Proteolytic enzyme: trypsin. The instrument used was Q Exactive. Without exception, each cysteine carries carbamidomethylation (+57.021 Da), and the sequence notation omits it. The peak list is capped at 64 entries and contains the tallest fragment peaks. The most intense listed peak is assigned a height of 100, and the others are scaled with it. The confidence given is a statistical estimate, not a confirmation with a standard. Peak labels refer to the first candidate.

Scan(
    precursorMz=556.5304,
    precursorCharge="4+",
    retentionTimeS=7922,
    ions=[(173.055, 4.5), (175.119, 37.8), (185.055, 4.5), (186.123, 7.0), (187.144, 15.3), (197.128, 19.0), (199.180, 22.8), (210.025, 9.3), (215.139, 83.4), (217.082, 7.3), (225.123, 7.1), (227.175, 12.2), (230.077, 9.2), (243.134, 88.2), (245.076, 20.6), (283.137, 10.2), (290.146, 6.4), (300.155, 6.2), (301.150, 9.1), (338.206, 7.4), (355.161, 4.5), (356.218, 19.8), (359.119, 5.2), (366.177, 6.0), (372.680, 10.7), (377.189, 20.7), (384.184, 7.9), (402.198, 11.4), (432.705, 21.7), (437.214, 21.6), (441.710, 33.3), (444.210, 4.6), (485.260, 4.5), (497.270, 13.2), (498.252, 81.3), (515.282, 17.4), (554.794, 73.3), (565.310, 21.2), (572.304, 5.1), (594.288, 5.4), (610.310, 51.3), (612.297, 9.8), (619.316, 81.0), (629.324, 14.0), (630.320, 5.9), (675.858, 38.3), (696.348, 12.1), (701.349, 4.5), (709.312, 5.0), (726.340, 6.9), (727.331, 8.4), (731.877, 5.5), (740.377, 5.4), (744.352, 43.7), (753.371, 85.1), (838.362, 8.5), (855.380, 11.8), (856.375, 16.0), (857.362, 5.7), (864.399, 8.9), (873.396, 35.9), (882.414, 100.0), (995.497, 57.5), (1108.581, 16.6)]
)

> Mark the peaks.
175.119 (y1 +R), 290.146 (y2 +D), 437.214 (y3 +F), 565.310 (y4 +K), 696.348 (y5 +M), 753.371 (y6 +G), 377.189 (y6++), 882.414 (y7 +E), 441.710 (y7++), 995.497 (y8 +I), 498.252 (y8++), 1108.581 (y9 +I), 554.794 (y9++), 619.316 (y10++ +E), 675.858 (y11++ +L), 740.377 (y12++ +E), 173.055 (b2 +DG), 301.150 (b3 +K), 402.198 (b4 +T), 515.282 (b5 +L), 629.324 (b6 +N), 744.352 (b7 +D), 372.680 (b7++), 873.396 (b8 +E), 864.399 (y7-H2O), 432.705 (y7-H2O++), 610.310 (y10-H2O++), 283.137 (b3-H2O), 384.184 (b4-H2O), 497.270 (b5-H2O), 612.297 (b6-NH3), 726.340 (b7-H2O), 727.331 (b7-NH3), 855.380 (b8-H2O), 856.375 (b8-NH3), 186.123 (GK internal), 187.144 (TL-CO internal), 197.128 (TL-H2O internal), 199.180 (II-CO internal), 215.139 (TL internal), 217.082 (DE-CO internal), 225.123 (EL-H2O internal), 227.175 (II internal), 230.077 (ND internal), 243.134 (EL internal), 245.076 (DE internal), 300.155 (IEG internal), 338.206 (LEI-H2O internal), 356.218 (LEI internal), 359.119 (NDE internal), 444.210 (TLND internal), 485.260 (ELEI internal)

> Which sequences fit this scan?
DGKTLNDELEIIEGMKFDR 99%

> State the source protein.
60 kDa heat shock protein, mitochondrial (HSPD1, P10809, Homo sapiens), residues 203 to 221; it is shared, with other genes numbering 1.

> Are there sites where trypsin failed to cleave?
2, namely after K3 and K16.